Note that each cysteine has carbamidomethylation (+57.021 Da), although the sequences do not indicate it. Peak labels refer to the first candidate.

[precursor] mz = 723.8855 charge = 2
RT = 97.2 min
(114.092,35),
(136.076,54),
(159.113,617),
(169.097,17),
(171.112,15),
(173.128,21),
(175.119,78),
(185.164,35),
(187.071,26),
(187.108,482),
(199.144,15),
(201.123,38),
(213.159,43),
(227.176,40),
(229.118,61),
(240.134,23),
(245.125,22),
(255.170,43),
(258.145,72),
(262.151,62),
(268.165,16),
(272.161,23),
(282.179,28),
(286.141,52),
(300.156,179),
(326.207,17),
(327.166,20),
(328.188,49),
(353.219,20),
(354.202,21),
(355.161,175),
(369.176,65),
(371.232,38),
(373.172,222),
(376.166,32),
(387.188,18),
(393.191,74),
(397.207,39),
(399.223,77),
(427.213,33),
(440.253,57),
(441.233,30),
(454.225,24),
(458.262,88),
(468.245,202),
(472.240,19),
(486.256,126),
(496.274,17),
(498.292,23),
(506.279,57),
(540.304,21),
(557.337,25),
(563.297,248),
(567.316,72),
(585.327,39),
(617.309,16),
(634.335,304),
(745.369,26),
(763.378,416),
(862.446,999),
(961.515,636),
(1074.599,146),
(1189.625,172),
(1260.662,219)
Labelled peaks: 159.113: a2+, 169.097: b2-H2O+, 171.112: VA internal, 175.119: y1+, 185.164: LV-CO internal, 187.071: AD internal, 187.108: b2+, 199.144: VV internal, 201.123: DL-CO internal, 213.159: LV internal, 229.118: DL internal, 240.134: b3-H2O+, 245.125: y2-NH3+, 258.145: b3+, 262.151: y2+, 286.141: VAD internal, 300.156: ADL internal, 328.188: DLV internal, 355.161: b4-H2O+, 373.172: b4+, 376.166: y3-NH3+, 393.191: y3+, 399.223: VADL internal, 458.262: a5+, 468.245: b5-H2O+, 486.256: b5+, 506.279: y4+, 563.297: y5+, 567.316: b6-H2O+, 585.327: b6+, 617.309: y6-NH3+, 634.335: y6+, 745.369: y7-H2O+, 763.378: y7+, 862.446: y8+, 961.515: y9+, 1074.599: y10+, 1189.625: y11+, 1260.662: y12+
Plausible peptides: {"SVADLVVEAGLMSR": "99%"}
PTMs: none
Calculated mass: 1445.7548 Da
Precursor error: +1.1 ppm
Matched intensity: 89%
Bond coverage: 12 of 13
Stretches of unproven order: S1-V2

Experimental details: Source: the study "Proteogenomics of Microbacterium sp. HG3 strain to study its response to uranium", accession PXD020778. The biological material was derived from Microbacterium sp. The sample: strain: HG3. The peptides result from digestion with trypsin. MS/MS acquired on Q Exactive HF.